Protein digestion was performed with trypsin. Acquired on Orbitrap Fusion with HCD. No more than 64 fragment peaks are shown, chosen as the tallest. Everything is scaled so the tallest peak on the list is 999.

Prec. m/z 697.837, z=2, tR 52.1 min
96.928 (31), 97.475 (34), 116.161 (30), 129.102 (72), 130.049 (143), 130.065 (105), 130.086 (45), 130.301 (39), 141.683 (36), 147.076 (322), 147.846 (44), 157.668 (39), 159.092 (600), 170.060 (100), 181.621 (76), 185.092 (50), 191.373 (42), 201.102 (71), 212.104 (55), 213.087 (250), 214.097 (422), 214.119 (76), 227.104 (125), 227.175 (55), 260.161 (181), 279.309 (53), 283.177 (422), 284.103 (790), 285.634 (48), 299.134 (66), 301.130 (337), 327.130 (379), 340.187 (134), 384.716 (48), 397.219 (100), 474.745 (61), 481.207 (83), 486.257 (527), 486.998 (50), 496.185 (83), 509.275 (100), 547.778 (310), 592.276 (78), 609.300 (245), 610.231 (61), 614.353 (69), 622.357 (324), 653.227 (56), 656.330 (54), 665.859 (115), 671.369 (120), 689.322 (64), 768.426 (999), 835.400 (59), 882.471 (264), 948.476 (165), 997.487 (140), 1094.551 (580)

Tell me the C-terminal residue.
Q (glutamine).

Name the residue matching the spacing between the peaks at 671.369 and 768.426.
Peak-to-peak difference 97.057; matches proline (P), residue mass 97.053.

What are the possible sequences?
WNPDNPGKPELQ
Match confidence: 0.99

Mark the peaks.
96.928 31 ?
97.475 34 ?
116.161 30 ?
129.102 72 ?
130.049 143 y1-NH3
130.065 105 ?
130.086 45 ?
130.301 39 ?
141.683 36 ?
147.076 322 y1
147.846 44 ?
157.668 39 ?
159.092 600 immonium W
170.060 100 ?
181.621 76 ?
185.092 50 internal PD-CO
191.373 42 ?
201.102 71 ?
212.104 55 internal NP
213.087 250 internal PD
214.097 422 ?
214.119 76 ?
227.104 125 internal PE
227.175 55 ?
260.161 181 y2
279.309 53 ?
283.177 422 internal PGK
284.103 790 b2-NH3
285.634 48 ?
299.134 66 ?
301.130 337 b2
327.130 379 internal NPD
340.187 134 internal PEL
384.716 48 y7++
397.219 100 internal NPGK
474.745 61 ?
481.207 83 internal PDNPG
486.257 527 y4
486.998 50 ?
496.185 83 b4-NH3
509.275 100 internal PGKPE
547.778 310 y10++
592.276 78 ?
609.300 245 internal PDNPGK
610.231 61 b5-NH3
614.353 69 y5
622.357 324 internal PGKPEL
653.227 56 ?
656.330 54 ?
665.859 115 ?
671.369 120 y6
689.322 64 prec-NH3++
768.426 999 y7
835.400 59 ?
882.471 264 y8
948.476 165 ?
997.487 140 y9
1094.551 580 y10

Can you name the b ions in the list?
b2.